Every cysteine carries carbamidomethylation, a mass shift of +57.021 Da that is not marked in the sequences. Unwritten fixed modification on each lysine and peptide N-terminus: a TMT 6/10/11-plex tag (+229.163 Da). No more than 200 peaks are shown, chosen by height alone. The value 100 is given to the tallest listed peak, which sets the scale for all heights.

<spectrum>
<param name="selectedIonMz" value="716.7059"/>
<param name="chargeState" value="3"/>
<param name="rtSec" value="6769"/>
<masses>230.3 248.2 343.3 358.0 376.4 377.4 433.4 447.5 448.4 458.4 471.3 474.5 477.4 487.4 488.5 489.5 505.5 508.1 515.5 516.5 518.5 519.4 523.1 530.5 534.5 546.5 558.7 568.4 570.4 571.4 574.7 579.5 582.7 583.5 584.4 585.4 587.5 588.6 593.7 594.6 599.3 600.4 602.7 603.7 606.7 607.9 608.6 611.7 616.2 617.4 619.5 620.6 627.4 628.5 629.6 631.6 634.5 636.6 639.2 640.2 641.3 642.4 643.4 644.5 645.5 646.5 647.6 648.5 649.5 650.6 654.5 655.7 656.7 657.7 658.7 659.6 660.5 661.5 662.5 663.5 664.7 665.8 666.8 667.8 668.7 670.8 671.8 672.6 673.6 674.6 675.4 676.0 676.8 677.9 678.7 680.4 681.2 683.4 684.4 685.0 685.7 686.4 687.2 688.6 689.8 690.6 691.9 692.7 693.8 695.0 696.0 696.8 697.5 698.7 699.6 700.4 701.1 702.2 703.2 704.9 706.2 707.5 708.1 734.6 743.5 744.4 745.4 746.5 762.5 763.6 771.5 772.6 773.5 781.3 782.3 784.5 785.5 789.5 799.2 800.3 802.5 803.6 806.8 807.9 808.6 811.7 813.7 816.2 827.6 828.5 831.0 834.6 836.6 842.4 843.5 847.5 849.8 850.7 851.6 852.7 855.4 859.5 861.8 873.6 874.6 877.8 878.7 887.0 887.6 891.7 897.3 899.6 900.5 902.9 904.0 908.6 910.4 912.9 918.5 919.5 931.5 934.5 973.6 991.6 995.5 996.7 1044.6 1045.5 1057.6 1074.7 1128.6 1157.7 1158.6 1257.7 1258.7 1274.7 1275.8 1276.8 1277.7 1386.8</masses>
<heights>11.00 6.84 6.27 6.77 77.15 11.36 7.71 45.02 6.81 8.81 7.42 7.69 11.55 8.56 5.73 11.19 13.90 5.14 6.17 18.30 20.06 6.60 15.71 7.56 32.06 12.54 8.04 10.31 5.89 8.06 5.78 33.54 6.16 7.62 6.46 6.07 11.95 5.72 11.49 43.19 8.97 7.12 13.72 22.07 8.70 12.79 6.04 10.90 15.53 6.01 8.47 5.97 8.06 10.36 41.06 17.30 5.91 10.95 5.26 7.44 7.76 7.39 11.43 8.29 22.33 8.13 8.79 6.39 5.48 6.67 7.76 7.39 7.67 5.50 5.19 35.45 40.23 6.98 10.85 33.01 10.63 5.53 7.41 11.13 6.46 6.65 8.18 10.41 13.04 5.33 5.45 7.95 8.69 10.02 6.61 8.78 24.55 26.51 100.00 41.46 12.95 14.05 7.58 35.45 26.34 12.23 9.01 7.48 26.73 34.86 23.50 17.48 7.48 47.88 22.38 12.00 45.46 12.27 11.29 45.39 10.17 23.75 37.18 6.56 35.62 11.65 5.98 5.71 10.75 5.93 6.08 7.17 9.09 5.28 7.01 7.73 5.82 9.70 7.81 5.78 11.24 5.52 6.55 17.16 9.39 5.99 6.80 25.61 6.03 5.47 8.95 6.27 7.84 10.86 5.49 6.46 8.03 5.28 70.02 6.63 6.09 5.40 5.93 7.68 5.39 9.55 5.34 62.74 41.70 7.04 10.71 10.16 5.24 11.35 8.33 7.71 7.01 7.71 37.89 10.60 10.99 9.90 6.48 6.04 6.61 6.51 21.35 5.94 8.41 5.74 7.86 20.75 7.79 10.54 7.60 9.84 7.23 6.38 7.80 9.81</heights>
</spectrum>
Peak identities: y(1)+ = 376.4 | y(2)+ = 477.4 | y(3)+ = 534.5 | y(4)+ = 663.5 | y(5)+ = 762.5 | y(7)+ = 934.5 | y(8)+ = 991.6 | b(2)+ = 487.4 | b(4)+ = 673.6 | b(5)+ = 802.5 | b(6)+ = 931.5 | b(7)+ = 1044.6 | b(8)+ = 1157.7 | b(8)++ = 579.5 | b(9)++ = 607.9 | b(10)++ = 636.6 | b(11)+ = 1386.8 | b(11)++ = 693.8 | b(12)++ = 743.5 | b(13)++ = 807.9 | b(15)++ = 887.0 | b(11)-H2O++ = 685.0 | a(3)+ or y(3)-H2O+ = 516.5 | y(4)-H2O+ or a(4)+ = 645.5 | y(1)+ isotope = 377.4 | y(4)+ isotope = 664.7 | b(4)+ isotope = 674.6 | y(5)+ isotope = 763.6 | b(5)+ isotope = 803.6 | b(7)+ isotope = 1045.5 | b(8)+ isotope = 1158.6
Putative peptide: QEGEEEIIGGDVEGTK
How sure: 0.99
Chemical formula: C85[13C]8H152N20[15N]2O35
Intensity explained: 23%
Bonds covered: 13 of 15
Neutral mass: 2147.096 Da
Order taken from the database: Q1-E2, G3-E4

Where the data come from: The sample derives from Mus musculus. Cleavage enzyme: trypsin. The mass spectrometer used was Orbitrap Fusion Lumos, with CID as the fragmentation method. Fragment m/z values are accurate only to about 0.5.